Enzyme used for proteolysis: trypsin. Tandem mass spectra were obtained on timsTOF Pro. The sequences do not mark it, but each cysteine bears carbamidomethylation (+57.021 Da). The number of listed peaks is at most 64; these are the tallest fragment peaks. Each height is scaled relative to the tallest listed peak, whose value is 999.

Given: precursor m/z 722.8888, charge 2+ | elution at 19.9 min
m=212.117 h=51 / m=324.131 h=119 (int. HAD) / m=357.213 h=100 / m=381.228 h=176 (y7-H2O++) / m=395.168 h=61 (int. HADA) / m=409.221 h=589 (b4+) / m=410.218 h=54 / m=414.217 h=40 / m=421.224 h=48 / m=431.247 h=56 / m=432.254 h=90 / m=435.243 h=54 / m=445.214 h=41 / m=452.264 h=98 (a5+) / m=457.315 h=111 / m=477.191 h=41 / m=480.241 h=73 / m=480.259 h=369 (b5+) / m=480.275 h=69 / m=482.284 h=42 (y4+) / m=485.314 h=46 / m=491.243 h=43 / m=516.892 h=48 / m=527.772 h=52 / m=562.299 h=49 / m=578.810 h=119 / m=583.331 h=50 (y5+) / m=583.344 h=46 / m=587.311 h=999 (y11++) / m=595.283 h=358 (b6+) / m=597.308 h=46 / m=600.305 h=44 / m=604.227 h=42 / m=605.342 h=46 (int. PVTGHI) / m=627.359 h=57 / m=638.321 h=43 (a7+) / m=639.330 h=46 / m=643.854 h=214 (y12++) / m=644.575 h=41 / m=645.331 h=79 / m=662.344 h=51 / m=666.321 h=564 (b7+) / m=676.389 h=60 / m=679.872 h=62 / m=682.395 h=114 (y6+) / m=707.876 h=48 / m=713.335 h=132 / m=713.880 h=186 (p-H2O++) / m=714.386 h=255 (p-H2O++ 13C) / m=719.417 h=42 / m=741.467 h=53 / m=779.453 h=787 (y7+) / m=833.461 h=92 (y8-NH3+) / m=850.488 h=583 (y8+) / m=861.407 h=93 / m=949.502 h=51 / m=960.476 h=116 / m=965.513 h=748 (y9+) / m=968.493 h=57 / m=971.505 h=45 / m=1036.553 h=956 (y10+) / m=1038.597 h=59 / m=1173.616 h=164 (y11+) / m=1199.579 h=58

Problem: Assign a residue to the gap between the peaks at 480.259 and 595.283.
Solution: Spacing 115.024 -> aspartate (D), residue mass 115.027.

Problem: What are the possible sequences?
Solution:
* SAIHADAPVTGHIR (99%)

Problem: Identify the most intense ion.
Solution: That's y11++ at m/z 587.311, in other words the last 11 residues (HADAPVTGHIR), charge 2+.

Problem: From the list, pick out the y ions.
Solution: y4, y5, y6, y7, y8, y9, y10, y11 and y12.

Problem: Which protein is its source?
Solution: Coatomer subunit beta (EDS130_LOCUS20576, A0A814PYV2, Adineta ricciae), residues 930 to 943 (other genes whose proteins hold it: 6).

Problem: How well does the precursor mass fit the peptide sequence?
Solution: The error is +3.3 ppm relative to the theoretical m/z of 722.8864.